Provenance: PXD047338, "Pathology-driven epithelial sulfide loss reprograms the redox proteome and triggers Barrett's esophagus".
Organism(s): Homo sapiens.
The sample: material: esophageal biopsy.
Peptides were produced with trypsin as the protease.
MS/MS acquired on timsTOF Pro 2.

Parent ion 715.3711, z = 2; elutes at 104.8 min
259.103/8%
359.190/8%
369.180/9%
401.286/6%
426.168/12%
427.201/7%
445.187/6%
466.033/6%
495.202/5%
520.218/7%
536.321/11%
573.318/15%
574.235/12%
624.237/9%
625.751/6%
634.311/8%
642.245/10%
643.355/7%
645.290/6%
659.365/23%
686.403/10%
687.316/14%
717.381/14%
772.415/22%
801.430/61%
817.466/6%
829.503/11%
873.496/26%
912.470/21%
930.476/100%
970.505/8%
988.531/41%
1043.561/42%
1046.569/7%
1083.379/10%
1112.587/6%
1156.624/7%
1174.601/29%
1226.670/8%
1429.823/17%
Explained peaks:
  573.318 y5
  686.403 y6 +I
  801.430 y7 +D
  930.476 y8 +E
  1043.561 y9 +L
  1156.624 y10 +L
  912.470 y8-H2O
  1226.670 y11-NH3
  369.180 b4-H2O
  445.187 internal DITD
Candidates, best first:
- ADSLLEDITDIPK - 0.99
Calculated mass: 1428.7348 Da
Bonds covered: 6 of 12
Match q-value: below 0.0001
From protein: Fermitin family homolog 1 (FERMT1, Q9BQL6)
Species: Homo sapiens
Apparently also in the isolation window: EQWDTIEELIR/2 at m/z 716.36, with y3 401.286, y5 659.365, y7 873.496, y9 1174.601